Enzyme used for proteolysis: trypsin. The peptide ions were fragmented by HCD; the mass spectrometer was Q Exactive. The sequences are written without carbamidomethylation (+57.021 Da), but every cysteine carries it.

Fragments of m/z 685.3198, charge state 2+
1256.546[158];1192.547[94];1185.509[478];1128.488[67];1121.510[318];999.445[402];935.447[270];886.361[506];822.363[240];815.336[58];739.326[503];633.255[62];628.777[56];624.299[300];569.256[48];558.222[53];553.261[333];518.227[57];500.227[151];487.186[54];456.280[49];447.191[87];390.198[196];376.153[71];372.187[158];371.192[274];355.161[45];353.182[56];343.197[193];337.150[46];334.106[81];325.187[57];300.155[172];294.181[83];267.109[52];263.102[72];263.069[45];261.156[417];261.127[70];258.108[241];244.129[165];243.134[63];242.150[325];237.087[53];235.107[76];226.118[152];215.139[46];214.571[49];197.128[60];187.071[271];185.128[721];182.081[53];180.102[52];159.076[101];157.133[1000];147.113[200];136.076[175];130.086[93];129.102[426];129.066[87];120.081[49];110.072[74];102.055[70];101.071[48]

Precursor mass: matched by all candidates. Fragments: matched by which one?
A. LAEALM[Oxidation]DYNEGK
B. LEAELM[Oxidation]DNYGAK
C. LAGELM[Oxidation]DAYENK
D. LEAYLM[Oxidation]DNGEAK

C.

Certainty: firm, 99%
Marked peaks: y1+ (147.113), y2+ (261.156), y3+ (390.198), y4+ (553.261), y5+ (624.299), y6+ (739.326), y7+ (886.361), y8+ (999.445), y8++ (500.227), y9+ (1128.488), y10+ (1185.509), y11+ (1256.546), y11++ (628.777), b2+ (185.128), b3+ (242.150), b4+ (371.192), y1-H2O+ (129.102), y1-NH3+ (130.086), y2-NH3+ (244.129), y3-H2O+ (372.187), y7-CH4SO+ (822.363), y8-CH4SO+ (935.447), y10-CH4SO+ (1121.510), y11-CH4SO+ (1192.547), b4-H2O+ (353.182), a2+ (157.133), a4+ (343.197), AG-CO internal (101.071), AG internal (129.066), GE-CO internal (159.076), GE internal (187.071), EL-CO internal (215.139), AY internal (235.107), EL internal (243.134), AGE internal (258.108), LM[Oxidation] internal (261.127), M[Oxidation]D internal (263.069), GEL internal (300.155), M[Oxidation]DA internal (334.106), LM[Oxidation]D internal (376.153), GELM[Oxidation] internal (447.191), imm. E (102.055), imm. Y (136.076)